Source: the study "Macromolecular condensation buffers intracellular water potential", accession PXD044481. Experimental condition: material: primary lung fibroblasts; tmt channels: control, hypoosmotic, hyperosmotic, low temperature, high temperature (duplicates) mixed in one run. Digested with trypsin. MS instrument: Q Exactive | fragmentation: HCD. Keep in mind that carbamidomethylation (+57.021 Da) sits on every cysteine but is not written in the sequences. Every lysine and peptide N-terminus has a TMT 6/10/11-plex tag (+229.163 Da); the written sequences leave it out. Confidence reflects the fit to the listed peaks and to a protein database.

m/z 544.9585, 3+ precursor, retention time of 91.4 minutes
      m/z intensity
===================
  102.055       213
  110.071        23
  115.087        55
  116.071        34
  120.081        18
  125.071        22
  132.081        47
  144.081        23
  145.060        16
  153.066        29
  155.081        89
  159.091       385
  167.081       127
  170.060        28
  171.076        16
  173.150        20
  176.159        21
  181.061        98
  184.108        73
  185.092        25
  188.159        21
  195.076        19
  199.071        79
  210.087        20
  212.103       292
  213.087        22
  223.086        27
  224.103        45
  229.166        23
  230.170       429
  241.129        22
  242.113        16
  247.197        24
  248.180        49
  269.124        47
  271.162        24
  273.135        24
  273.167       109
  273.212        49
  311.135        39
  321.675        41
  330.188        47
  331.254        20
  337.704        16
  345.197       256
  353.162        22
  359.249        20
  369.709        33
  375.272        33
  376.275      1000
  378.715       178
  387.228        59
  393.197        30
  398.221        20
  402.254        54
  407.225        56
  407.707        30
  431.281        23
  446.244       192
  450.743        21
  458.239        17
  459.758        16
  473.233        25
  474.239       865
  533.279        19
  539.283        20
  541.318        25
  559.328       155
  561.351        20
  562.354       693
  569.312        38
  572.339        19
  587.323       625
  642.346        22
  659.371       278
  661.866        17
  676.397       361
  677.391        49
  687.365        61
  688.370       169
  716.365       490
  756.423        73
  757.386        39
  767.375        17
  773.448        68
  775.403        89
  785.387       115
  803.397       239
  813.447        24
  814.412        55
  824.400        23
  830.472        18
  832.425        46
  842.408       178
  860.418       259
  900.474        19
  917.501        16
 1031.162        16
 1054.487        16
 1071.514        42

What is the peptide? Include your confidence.
1) DELESGPNWK (99%)

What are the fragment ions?
376.275 = y1; 474.239 = b2; 562.354 = y2; 587.323 = b3; 716.365 = b4; 230.170 = whole tag; 159.091 = imm. W; 676.397 = y3; 212.103 = internal-PN; 659.371 = y3-NH3; 860.418 = b6; 345.197 = b1; 803.397 = b5; 102.055 = imm. E; 446.244 = a2; 378.715 = y4-NH3++; 842.408 = b6-H2O; 688.370 = a4; 559.328 = a3; 785.387 = b5-H2O; 273.167 = y2-NH3++; 155.081 = internal-GP; 775.403 = a5; 756.423 = y4-NH3; 184.108 = internal-PN-CO; 773.448 = y4; 387.228 = y4++; 407.225 = y5-NH3++; 330.188 = y3-NH3++; 269.124 = internal-GPN; 832.425 = a6; 224.103 = internal-SGP-H2O; 1071.514 = b8; 569.312 = b3-H2O; 813.447 = y5-NH3; 450.743 = y6-NH3++; 359.249 = y1-NH3; 539.283 = precursor-NH3+++; 900.474 = y6-NH3; 830.472 = y5; 917.501 = y6; 1054.487 = b8-NH3; 145.060 = internal-SG; 242.113 = internal-SGP

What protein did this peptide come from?
Intercellular adhesion molecule 1 (Icam1, P13597), residues 67 to 76 (not unique: other genes encoding it, 1).

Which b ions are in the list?
b1, b2, b3, b4, b5, b6 and b8.

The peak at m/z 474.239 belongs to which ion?
m/z 474.239 is b2: the first 2 residues (DE), charge 1+.

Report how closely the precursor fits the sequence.
The calculated m/z comes out at 544.9593, for an error of -1.5 ppm.